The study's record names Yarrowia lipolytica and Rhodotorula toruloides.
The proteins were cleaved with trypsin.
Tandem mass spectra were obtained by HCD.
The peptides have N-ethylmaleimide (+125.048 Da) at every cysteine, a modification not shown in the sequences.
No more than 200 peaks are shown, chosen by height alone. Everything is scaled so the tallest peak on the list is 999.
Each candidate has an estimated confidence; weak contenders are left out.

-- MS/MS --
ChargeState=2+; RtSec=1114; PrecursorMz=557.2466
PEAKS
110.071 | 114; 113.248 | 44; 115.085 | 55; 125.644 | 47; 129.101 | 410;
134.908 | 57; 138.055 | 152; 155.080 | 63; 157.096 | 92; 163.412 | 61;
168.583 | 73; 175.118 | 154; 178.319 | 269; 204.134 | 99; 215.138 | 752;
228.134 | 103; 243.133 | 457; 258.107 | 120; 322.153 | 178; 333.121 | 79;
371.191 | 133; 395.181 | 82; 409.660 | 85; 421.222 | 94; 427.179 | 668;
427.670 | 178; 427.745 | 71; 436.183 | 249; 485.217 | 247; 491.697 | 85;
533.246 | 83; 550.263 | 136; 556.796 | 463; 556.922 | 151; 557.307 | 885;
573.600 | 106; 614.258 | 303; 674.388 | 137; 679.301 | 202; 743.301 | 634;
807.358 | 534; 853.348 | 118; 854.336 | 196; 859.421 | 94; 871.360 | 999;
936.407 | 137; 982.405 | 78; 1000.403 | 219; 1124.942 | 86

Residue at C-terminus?
R, that is, arginine.

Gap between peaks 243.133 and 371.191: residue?
The separation is 128.058, consistent with glutamine (Q) at residue mass 128.059.

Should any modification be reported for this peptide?
Yes, this peptide carries oxidation on M7.

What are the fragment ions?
{"175.118": "y1", "322.153": "y2", "485.217": "y3", "614.258": "y4", "743.301": "y5", "871.360": "y6", "436.183": "y6++", "1000.403": "y7", "243.133": "b2", "371.191": "b3", "550.263": "y4-CH4SO", "679.301": "y5-CH4SO", "807.358": "y6-CH4SO", "853.348": "y6-H2O", "854.336": "y6-NH3", "427.179": "y6-H2O++", "427.670": "y6-NH3++", "936.407": "y7-CH4SO", "491.697": "y7-H2O++", "215.138": "a2", "258.107": "EQ internal"}

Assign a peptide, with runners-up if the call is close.
LEQEEYM[+15.9949]R
Estimated probability: 99%
Runners-up: none in contention

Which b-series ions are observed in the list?
b2 and b3.

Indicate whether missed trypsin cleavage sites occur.
The peptide contains none.

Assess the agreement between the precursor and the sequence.
Expected m/z 557.2477; deviation -2.0 ppm.

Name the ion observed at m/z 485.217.
At m/z 485.217: y3, corresponding to the last 3 residues (YMR), charge 1+.